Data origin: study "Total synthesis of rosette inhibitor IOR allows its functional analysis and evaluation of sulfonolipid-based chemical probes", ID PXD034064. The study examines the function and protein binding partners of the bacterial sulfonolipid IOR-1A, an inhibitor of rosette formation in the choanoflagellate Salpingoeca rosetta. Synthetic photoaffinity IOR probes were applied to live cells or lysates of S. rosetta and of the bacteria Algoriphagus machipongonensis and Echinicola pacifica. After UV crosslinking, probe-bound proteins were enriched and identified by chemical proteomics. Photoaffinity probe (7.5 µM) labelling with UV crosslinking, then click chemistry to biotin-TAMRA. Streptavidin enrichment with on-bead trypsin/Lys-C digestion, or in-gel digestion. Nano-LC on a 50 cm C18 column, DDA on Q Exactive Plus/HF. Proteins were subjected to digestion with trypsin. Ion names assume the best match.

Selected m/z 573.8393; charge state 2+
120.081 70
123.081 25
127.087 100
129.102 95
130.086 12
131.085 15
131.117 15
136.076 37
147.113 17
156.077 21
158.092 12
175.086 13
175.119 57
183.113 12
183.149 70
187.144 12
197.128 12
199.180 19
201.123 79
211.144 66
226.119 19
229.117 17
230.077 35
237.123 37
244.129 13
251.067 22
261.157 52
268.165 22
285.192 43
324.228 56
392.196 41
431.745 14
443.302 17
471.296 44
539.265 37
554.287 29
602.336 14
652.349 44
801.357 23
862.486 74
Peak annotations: 147.11 [y1 +K] | 261.16 [y2 +N] | 392.20 [y3 +M] | 539.27 [y4 +F] | 652.35 [y5 +L] | 862.49 [y7 +PI] | 431.75 [y7++] | 285.19 [b2 +IK(+43.01)] | 129.10 [y1-H2O] | 130.09 [y1-NH3] | 244.13 [y2-NH3] | 268.17 [b2-NH3] | 324.23 [internal PIL] | 471.30 [internal PILF] | 602.34 [internal PILFM] | 120.08 [immonium F]
Best hit: IK(+43.01)PILFMNK (confidence 0.90)
Error: +0.8 ppm
Matched intensity: 46%
Source protein: Elongation factor 2 (PTSG_10759, F2UQA6)
Observed mass: 1145.664 Da
Order not shown by the fragments: I1-K2, P3-I4